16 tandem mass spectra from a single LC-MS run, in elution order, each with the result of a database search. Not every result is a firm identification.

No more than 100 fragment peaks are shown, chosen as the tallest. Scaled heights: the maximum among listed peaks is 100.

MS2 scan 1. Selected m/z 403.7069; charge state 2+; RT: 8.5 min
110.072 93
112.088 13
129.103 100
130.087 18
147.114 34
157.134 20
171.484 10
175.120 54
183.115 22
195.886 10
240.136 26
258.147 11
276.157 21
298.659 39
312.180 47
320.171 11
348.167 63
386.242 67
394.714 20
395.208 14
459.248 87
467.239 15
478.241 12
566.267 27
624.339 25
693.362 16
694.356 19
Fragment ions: none made
Sequence: no peptide assigned

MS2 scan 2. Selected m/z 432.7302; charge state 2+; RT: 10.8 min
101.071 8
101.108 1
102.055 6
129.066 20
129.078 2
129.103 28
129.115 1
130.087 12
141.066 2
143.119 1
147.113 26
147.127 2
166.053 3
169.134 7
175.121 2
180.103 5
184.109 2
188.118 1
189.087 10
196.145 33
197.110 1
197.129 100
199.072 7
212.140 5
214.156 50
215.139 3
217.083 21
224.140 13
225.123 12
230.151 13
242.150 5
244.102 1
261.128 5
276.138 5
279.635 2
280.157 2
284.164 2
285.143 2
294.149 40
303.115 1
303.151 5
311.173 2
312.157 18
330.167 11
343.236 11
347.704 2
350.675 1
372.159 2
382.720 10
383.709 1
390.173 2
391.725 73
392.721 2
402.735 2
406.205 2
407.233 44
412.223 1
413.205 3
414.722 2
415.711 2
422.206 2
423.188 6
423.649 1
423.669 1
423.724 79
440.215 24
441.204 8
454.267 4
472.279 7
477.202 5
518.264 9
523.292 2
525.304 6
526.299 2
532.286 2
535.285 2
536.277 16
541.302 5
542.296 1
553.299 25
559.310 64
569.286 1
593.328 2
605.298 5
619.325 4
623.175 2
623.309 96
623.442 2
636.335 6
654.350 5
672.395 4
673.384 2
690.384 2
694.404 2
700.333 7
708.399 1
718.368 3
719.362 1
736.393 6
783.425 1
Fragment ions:
a1 101.07
immonium K 101.11
y1-H2O 129.10
y1-NH3 130.09
y1 147.11
internal TD-CO 189.09
internal LT-H2O 197.13
internal TD-H2O 199.07
a2 214.16
internal LT 215.14
internal TD 217.08
b2-H2O 224.14
b2-NH3 225.12
y2-CH4SO 230.15
b2 242.15
internal LM[Oxidation] 261.13
y2-H2O 276.14
y5-CH4SO(2+) 280.16
y2 294.15
y5-H2O(2+) 303.15
y5(2+) 312.16
internal LTD 330.17
y3-CH4SO 343.24
y3 407.23
p-H2O(2+) 423.72
b4-H2O 440.22
internal TDLM[Oxidation] 477.20
b5-H2O 553.30
y5-CH4SO 559.31
y5-H2O 605.30
y5 623.31
b6-CH4SO 654.35
y6-CH4SO 672.40
b6-H2O 700.33
y6-NH3 719.36
y6 736.39
Sequence: QLTDLM[Oxidation]K
Estimated confidence: 0.30
Also possible: QLTDM[Oxidation]LK (0.05); none of these (0.65)
These differ by one swap of neighbours.

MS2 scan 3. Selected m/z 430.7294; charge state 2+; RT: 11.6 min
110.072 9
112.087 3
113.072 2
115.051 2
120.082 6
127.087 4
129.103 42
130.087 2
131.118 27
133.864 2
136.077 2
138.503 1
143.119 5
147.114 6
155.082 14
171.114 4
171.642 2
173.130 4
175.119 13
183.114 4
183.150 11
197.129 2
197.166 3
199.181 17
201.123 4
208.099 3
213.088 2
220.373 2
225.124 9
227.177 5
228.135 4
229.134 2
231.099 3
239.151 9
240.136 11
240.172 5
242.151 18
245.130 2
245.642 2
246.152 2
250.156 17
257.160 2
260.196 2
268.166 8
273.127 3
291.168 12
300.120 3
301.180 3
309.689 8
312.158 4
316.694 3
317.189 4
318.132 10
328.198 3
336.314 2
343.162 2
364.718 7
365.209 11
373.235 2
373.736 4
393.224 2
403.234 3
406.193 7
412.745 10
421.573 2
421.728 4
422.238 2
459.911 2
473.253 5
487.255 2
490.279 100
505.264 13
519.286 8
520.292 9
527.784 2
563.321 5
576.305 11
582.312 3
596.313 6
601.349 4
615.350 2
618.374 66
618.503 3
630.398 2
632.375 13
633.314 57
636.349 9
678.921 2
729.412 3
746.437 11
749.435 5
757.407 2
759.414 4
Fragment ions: none made
Sequence: none found

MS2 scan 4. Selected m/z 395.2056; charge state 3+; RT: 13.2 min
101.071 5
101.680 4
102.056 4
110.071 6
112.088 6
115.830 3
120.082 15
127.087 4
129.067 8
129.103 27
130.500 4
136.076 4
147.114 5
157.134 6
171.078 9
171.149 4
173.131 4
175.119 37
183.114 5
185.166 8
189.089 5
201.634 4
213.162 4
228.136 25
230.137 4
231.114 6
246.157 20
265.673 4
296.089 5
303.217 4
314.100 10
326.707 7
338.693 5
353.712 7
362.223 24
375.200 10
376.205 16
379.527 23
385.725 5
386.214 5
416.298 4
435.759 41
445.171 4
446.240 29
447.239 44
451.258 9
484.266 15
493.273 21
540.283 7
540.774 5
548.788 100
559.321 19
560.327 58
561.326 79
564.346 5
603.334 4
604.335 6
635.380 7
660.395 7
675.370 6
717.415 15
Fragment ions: none made
Sequence: not identified

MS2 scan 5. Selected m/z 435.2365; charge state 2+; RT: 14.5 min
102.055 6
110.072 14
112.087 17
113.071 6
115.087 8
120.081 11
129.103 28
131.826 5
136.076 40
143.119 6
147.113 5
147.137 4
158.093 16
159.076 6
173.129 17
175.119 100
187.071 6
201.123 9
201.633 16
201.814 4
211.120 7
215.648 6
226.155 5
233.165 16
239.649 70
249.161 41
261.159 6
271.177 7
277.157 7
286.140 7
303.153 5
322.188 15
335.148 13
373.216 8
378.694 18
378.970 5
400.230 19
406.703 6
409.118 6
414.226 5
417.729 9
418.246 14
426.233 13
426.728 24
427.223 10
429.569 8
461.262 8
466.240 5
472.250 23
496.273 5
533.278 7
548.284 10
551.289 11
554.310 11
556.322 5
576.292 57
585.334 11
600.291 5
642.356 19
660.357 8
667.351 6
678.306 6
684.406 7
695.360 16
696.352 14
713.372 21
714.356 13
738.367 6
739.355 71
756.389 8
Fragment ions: none made
Sequence: unidentified

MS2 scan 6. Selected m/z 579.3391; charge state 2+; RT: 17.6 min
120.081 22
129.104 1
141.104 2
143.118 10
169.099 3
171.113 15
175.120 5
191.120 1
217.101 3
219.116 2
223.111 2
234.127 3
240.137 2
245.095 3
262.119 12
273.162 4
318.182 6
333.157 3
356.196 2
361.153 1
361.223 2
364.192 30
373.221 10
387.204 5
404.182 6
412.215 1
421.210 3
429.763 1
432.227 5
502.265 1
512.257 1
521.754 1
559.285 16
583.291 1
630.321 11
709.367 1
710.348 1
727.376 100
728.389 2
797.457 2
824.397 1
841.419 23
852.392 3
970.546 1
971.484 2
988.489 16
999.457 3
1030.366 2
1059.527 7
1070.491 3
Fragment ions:
a2 143.12
b2 171.11
y1 175.12
y3 361.22
y6(2+) 373.22
y7(2+) 429.76
b7 797.46
Sequence: AVELIRDSVR
Estimated confidence: 0.75
Also possible: none of these (0.25)
Likely co-fragmented peptide: VAFNPAGEPTR, charge 2, m/z 579.80; its peaks: b3 318.18, b4 432.23, y4 502.27, y5 559.29, y6 630.32, y7 727.38, y8 841.42, y9 988.49, y10 1059.53

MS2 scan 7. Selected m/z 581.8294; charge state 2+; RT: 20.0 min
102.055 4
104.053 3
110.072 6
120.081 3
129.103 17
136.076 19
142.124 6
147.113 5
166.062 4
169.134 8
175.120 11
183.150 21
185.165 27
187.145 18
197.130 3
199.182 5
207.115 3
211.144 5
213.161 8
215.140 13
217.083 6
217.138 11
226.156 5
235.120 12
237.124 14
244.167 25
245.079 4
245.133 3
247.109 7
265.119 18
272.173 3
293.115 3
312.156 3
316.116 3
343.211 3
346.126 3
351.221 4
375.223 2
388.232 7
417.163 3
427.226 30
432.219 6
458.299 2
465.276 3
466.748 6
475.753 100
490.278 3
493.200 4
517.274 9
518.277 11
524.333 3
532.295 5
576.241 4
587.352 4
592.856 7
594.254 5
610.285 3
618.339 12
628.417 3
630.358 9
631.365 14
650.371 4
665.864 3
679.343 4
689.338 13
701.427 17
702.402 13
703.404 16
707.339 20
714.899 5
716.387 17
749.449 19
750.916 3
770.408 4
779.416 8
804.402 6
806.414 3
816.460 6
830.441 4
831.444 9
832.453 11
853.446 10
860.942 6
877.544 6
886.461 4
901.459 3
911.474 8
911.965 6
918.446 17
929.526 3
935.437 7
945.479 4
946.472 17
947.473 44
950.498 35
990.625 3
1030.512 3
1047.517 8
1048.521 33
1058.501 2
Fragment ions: none made
Sequence: no reliable match

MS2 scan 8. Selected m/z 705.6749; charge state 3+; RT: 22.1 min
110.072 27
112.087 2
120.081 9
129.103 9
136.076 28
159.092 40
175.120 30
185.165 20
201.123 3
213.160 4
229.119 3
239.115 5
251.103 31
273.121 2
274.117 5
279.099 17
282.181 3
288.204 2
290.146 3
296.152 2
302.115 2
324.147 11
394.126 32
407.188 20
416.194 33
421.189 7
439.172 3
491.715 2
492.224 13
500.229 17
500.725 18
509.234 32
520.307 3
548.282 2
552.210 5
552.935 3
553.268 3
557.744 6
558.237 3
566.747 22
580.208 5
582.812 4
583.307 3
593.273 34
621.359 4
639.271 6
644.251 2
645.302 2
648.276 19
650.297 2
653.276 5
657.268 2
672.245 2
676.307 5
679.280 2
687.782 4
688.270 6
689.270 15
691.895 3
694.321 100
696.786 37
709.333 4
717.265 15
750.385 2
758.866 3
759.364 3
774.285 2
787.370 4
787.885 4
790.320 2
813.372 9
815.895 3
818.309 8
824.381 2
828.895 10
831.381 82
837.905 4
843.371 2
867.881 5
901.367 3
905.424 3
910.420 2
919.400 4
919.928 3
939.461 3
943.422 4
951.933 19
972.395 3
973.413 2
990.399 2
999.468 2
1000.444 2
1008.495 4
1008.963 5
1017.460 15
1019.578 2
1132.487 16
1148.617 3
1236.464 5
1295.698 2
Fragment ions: none made
Sequence: not identified
Some peaks fit a peptide that may have been co-isolated: DYDWHTTAMDR, charge 2, m/z 705.79; its peaks: y1 175.12, b2 279.10, y2 290.15, b3 394.13, y3 421.19, y4 492.22, y5 593.27, y6 694.32, b5 717.27, b6 818.31, y7 831.38, b8 990.40, y8 1017.46, y9 1132.49, b10 1236.46

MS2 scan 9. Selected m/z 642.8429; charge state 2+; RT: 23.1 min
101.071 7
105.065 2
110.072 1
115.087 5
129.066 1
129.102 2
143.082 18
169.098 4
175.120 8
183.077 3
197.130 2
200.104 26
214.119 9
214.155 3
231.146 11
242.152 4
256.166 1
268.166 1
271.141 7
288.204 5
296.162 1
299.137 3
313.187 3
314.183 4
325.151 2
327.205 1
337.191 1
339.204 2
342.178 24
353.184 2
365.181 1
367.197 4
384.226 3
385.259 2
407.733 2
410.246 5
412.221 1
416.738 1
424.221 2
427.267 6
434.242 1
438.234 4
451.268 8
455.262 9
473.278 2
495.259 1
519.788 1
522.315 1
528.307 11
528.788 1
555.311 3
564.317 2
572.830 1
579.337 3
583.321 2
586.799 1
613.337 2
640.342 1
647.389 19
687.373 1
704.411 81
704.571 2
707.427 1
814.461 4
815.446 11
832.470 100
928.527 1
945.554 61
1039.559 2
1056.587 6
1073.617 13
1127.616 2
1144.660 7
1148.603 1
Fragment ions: none made
Sequence: unassigned

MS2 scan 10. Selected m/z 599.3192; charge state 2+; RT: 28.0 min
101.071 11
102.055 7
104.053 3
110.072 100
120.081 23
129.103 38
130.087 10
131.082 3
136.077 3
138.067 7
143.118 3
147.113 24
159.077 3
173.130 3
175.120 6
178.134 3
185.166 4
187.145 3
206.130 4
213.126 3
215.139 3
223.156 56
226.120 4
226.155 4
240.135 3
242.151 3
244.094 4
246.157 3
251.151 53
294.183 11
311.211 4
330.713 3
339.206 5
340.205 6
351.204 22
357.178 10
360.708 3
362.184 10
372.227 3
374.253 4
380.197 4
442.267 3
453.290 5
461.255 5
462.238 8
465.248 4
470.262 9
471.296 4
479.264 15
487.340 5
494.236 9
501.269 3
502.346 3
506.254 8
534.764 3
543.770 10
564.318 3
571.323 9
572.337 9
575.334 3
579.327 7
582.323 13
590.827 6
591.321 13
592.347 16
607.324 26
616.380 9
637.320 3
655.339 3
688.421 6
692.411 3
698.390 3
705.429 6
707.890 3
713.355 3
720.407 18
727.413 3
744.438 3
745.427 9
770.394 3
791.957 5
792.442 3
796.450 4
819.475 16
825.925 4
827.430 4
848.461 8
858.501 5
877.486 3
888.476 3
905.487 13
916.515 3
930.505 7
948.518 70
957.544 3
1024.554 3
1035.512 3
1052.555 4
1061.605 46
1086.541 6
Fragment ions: none made
Sequence: unassigned

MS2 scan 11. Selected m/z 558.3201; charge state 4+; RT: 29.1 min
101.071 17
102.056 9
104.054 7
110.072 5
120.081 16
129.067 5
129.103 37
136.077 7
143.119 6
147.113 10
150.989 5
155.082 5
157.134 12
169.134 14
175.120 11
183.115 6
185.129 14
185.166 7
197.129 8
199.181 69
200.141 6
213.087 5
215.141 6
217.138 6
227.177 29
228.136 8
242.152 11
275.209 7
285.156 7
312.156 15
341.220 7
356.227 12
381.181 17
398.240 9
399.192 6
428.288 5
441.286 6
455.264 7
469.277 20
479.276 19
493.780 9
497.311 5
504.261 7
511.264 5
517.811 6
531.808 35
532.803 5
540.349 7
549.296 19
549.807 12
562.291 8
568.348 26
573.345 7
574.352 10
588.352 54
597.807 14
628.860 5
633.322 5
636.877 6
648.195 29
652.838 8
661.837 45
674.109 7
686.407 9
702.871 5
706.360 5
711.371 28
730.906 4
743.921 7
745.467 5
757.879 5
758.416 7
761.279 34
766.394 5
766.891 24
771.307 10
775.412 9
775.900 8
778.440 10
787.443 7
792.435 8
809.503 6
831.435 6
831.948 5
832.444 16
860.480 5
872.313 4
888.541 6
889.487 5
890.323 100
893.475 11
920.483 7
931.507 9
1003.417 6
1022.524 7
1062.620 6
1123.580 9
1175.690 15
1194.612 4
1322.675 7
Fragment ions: none made
Sequence: no reliable match
Some peaks fit a peptide that may have been co-isolated: LAGGVAVIQVGAATETEMKEKK, charge 4, m/z 558.31; its peaks: y1 147.11, b2 185.13, b3 242.15, y2 275.21, b5 398.24, b6 469.28, b7 568.35, y7 893.48, y8 1022.52

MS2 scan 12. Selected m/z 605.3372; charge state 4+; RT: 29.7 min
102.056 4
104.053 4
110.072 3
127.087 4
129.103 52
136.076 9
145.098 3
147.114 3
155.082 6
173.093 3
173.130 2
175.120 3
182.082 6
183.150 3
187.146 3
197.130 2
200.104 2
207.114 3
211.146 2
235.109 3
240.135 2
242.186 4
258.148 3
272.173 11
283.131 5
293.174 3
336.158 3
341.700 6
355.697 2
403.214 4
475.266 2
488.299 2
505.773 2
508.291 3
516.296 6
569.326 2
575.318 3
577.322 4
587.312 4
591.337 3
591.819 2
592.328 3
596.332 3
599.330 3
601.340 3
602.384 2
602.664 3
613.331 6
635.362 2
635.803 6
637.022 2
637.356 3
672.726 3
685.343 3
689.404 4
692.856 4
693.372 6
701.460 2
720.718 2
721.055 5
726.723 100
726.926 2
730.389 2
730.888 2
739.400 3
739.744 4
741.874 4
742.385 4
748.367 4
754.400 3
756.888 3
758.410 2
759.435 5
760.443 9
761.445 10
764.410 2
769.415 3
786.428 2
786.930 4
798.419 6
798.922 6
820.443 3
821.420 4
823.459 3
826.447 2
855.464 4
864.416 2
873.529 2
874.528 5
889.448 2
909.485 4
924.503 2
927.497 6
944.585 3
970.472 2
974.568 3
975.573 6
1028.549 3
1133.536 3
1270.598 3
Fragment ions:
immonium E 102.06
immonium H 110.07
y1-H2O 129.10
immonium Y 136.08
y1 147.11
b2 200.10
y2-H2O 258.15
b7(2+) 355.70
y5 591.34
y15(3+) 602.66
b6 613.33
y10(2+) 635.80
y11(2+) 685.34
y12(2+) 741.87
y6 754.40
y13(2+) 798.42
y13(2+) M+1 798.92
b8 823.46
y8 970.47
y9 1133.54
y10 1270.60
Sequence: AQEKGVPLILVHYDTYTTIEK
Estimated confidence: 0.90
Also possible: n/a
PTMs: none; Error: +14.6 ppm

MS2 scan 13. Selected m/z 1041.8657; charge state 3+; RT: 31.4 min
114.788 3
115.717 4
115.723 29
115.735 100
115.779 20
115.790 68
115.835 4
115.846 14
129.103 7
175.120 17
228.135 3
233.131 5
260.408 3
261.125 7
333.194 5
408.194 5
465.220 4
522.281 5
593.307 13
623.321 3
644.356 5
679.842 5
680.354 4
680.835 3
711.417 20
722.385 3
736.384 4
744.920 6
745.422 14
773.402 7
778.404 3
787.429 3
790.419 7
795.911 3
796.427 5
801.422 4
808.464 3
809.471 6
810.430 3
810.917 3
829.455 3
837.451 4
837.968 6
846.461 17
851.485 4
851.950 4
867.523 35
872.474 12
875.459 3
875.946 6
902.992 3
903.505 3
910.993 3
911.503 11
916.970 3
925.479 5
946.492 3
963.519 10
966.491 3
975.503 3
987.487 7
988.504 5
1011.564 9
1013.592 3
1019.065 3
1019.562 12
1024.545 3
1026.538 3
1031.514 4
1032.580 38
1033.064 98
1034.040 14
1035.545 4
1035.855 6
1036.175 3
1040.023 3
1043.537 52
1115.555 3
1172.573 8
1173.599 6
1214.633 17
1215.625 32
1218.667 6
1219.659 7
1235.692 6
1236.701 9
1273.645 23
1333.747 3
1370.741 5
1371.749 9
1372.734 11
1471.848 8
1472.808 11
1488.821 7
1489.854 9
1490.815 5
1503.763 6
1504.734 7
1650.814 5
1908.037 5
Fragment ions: none made
Sequence: not identified

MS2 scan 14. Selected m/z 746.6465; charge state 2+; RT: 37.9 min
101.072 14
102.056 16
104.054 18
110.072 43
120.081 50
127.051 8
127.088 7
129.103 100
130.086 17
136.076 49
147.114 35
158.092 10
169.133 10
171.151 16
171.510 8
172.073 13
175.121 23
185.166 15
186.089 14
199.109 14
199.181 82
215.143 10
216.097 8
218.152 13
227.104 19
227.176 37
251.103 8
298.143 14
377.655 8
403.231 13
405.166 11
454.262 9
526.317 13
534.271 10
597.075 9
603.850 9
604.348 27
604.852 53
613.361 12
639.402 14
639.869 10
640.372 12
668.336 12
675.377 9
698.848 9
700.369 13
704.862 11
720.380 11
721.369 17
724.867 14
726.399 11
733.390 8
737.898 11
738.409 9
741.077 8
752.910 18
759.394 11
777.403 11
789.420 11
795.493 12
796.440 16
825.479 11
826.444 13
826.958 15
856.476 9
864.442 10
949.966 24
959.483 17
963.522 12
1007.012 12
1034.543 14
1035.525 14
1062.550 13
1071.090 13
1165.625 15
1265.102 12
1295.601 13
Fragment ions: none made
Sequence: not identified

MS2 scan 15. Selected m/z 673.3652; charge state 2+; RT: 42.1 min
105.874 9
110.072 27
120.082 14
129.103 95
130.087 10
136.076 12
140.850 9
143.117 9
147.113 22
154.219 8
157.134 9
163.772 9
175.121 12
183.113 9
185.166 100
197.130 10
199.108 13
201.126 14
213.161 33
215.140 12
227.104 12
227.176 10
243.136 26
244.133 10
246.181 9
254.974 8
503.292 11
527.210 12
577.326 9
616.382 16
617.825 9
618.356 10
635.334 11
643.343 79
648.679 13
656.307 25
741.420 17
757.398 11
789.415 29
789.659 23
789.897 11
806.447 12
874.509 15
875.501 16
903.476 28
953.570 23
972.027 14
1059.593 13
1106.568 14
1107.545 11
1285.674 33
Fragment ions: none made
Sequence: none found

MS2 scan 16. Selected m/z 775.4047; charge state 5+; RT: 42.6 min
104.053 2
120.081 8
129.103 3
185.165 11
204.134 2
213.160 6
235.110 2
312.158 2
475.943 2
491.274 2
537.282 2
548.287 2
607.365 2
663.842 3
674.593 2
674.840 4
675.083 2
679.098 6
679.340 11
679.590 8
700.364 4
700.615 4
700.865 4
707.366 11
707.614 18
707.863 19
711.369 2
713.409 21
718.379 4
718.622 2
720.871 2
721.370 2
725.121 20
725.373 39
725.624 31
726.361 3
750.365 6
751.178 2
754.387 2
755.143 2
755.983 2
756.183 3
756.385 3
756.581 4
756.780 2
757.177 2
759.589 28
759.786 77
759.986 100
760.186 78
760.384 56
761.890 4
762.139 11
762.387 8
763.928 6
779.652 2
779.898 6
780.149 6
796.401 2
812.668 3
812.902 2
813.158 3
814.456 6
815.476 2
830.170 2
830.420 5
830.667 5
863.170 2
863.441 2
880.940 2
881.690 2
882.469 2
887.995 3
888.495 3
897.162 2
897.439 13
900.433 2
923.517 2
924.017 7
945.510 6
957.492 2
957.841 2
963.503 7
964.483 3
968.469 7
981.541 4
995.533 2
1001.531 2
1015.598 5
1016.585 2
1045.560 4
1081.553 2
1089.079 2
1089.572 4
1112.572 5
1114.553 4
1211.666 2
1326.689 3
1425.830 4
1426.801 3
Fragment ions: none made
Sequence: unassigned

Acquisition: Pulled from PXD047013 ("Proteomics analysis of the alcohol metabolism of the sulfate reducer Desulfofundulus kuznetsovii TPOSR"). Source organism: Desulfofundulus sp. TPOSR. Sample details: strain: TPOSR (DSM 110707); genome: GCF_011393055.1; material: cells; treatment: lactate (20 mM) as electron donor; time: mid-exponential phase. enzyme=trypsin. Instrument: Orbitrap Exploris 480; fragmentation: HCD.